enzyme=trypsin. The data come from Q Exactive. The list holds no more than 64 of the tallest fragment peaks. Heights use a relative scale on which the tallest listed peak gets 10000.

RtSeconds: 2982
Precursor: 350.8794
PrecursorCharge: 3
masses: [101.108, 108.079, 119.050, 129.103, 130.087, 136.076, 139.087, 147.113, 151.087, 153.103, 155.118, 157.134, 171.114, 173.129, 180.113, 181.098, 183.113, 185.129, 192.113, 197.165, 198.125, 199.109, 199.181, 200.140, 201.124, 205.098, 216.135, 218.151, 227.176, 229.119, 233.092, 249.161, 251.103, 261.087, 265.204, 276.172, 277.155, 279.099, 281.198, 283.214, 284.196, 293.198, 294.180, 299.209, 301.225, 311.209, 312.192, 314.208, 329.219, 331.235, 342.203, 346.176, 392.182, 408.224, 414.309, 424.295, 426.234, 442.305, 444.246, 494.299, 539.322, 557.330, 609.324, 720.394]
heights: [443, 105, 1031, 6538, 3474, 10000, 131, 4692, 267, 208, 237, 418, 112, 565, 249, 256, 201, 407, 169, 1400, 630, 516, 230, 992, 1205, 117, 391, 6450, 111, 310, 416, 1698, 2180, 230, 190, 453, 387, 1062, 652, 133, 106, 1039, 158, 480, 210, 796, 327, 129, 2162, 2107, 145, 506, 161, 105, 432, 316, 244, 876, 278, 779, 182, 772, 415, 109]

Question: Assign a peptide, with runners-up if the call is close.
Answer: KSLLDYIAK (confidence 99%)

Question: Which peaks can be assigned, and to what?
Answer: Y immonium at 136.076; y1-H2O at 129.103; y2 at 218.151; y1 at 147.113; y1-NH3 at 130.087; internal DY-CO at 251.103; b3 at 329.219; y3 at 331.235; internal YI-CO at 249.161; y2-NH3 at 201.124; internal DY at 279.099; y2-H2O at 200.140; b4 at 442.305; b3-H2O at 311.209; y4 at 494.299; b5 at 557.330; b2-H2O at 198.125; b2-NH3 at 199.109; a1 at 101.108; a4 at 414.309; internal IA-CO at 157.134; y5 at 609.324; internal IA at 185.129; b2 at 216.135; internal YI at 277.155; b3-NH3 at 312.192; b4-H2O at 424.295; internal LD at 229.119; b8-NH3(2+) at 444.246; internal LL-CO at 199.181; a3 at 301.225; b5-H2O at 539.322; internal LDY at 392.182; internal LLD at 342.203; y3-NH3 at 314.208; internal LL at 227.176; b6 at 720.394

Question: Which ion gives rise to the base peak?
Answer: m/z 136.076 is identified as Y immonium, representing the immonium ion of tyrosine.

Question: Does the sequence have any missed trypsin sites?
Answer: 1, on the C-terminal side of K1.